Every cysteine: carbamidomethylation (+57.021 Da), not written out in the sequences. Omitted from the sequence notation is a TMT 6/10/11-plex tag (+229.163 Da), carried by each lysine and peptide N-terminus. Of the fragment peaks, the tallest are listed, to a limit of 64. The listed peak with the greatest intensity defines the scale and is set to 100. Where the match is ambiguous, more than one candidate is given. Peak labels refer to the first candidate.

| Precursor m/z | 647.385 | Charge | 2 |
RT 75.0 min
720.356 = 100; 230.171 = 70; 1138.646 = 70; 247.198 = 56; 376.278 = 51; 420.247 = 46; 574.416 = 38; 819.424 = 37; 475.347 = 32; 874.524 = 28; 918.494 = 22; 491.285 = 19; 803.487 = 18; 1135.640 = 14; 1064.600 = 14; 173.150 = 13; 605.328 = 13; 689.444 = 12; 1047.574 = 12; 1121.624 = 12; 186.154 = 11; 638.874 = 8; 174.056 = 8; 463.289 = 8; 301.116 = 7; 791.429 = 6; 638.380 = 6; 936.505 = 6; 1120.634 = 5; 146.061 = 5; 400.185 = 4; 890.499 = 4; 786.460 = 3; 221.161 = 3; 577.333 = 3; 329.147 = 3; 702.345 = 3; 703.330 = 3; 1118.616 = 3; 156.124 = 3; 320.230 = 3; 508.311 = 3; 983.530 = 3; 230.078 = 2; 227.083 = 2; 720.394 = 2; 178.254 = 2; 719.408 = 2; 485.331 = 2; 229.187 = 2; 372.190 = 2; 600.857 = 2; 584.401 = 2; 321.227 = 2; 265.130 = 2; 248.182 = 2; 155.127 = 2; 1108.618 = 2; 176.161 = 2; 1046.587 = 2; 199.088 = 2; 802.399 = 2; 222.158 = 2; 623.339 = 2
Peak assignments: 376.278 y1 +K, 475.347 y2 +V, 574.416 y3 +V, 689.444 y4 +D, 803.487 y5 +N, 874.524 y6 +A, 420.247 b1 +W(+3.99), 491.285 b2 +A, 605.328 b3 +N, 720.356 b4 +D, 819.424 b5 +V, 918.494 b6 +V, 786.460 y5-NH3, 702.345 b4-H2O, 703.330 b4-NH3, 802.399 b5-NH3, 463.289 a2, 577.333 a3, 791.429 a5, 890.499 a6, 638.380 parent-H2O^2, 638.874 parent-NH3^2, 230.078 int ND, 301.116 int AND, 329.147 int NDV, 400.185 int ANDV, 230.171 cleaved tag
Call: W(+3.99)ANDVVK (probable, 90%)
Modifications: oxidation to kynurenine on W1; Share of listed intensity explained: 66%; Species: Desulfitobacterium hafniense

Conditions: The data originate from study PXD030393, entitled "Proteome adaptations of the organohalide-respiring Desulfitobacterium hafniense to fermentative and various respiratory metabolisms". Derived from Desulfitobacterium hafniense DCB-2. Sample details: strain: DCB-2; material: cells; extract: OFF-Gel peptide fraction; fraction: 04. The proteins underwent trypsin digestion. Instrument: Orbitrap Fusion Lumos, HCD.